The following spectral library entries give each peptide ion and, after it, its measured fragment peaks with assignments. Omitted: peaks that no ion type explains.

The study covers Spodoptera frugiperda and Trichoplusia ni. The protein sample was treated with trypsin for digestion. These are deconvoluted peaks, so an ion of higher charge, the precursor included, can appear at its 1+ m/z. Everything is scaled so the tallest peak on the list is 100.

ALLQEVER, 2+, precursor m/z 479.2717
157.134:44 = a2
175.119:14 = y1
185.129:28 = b2
242.150:6 = internal LQ
298.212:2 = b3
304.162:2 = y2
321.664:7 = y5-H2O(2+)
371.195:2 = internal LQE
403.231:10 = y3
514.264:2 = y4-H2O
532.271:37 = y4
642.320:2 = y5-H2O
643.309:22 = y5-NH3
660.332:76 = y5
773.416:100 = y6
886.504:2 = y7
Assignment confidence: 0.99

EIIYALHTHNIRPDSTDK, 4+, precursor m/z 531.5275
129.103:3 = y1-H2O
130.087:3 = y1-NH3
136.076:12 = imm. Y
147.113:5 = y1
207.113:3 = internal YA-CO
215.139:18 = a2
225.124:2 = b2-H2O
235.108:5 = internal YA
239.114:3 = internal HT
243.134:3 = b2
249.160:7 = internal IY-CO
251.150:2 = internal LH
262.140:2 = y2
277.156:5 = internal IY
322.188:2 = internal ALH
338.208:2 = b3-H2O
348.192:5 = internal IYA
450.220:5 = y4
485.250:2 = internal YALH
662.300:2 = y6
931.483:2 = y8
1045.533:7 = y9
1182.589:14 = y10
1265.625:3 = y11-H2O
1283.636:33 = y11
1402.683:21 = y12-H2O
1420.695:51 = y12
1515.770:10 = y13-H2O
1533.781:30 = y13
1586.804:13 = y14-H2O
1604.815:63 = y14
1749.866:19 = y15-H2O
1767.879:100 = y15
1862.953:5 = y16-H2O
1880.964:28 = y16
Assignment confidence: 0.99

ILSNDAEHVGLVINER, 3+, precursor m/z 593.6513
175.119:3 = y1
199.181:28 = a2
201.123:1 = internal LS
202.083:1 = internal SN
209.139:1 = internal HV-CO
227.176:9 = b2
237.135:1 = internal HV
267.109:1 = internal EH
317.109:4 = internal SND
388.145:2 = internal SNDA
418.206:4 = y3
531.289:9 = y4
618.844:4 = y11(2+)
630.360:8 = y5
743.442:5 = y6
800.464:59 = y7
899.532:28 = y8
1036.592:33 = y9
1165.635:11 = y10
1236.665:1 = y11
1351.701:7 = y12
1465.742:11 = y13
1534.755:12 = y14-H2O
1552.774:100 = y14
1647.846:9 = y15-H2O
1665.858:39 = y15
Assignment confidence: 0.99

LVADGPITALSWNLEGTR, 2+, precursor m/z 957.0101
185.165:29 = a2
213.160:22 = b2
333.186:15 = y3
875.433:10 = y7
962.463:48 = y8
1075.561:64 = y9
1146.601:66 = y10
1247.639:100 = y11
1360.734:7 = y12
1457.787:56 = y13
1514.802:32 = y14
1629.816:7 = y15
Assignment confidence: 0.99